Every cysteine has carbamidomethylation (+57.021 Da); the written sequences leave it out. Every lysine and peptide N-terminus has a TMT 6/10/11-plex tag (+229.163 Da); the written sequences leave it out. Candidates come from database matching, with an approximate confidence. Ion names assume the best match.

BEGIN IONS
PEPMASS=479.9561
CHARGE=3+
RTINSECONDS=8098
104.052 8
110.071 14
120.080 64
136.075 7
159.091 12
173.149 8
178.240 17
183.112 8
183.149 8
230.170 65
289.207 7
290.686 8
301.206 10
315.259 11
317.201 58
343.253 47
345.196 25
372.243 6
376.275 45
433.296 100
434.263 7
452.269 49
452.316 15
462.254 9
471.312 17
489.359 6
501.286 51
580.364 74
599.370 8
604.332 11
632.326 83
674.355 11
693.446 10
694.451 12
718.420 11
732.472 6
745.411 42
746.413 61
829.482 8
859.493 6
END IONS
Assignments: {"imm(M)": 104.052, "imm(F)": 120.080, "whole tag": 230.170, "y3(2+)": 290.686, "b1": 301.206, "b2": 372.243, "y1": 376.275, "y2": 433.296, "b3": 501.286, "y3": 580.364, "a4": 604.332, "b4": 632.326, "y4": 693.446, "b5": 745.411}
Ranking: {"AAEMLIFGK": "firm, 99%"}
Calculated monoisotopic mass: 1436.8467 Da
Precursor error: -0.2 ppm
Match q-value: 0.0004
Protein match: Enoyl-CoA delta isomerase 2 (ECI2, A0ABI8A2R4)
Protein positions: 384-392
Measured neutral mass: 1436.846 Da
Order not shown by the fragments: none

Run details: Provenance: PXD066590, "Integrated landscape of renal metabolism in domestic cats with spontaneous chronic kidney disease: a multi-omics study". The sample derives from Felis catus. Recorded for this sample: material: kidney cortex. The proteins were cleaved with trypsin. The instrument used was Orbitrap Fusion Lumos.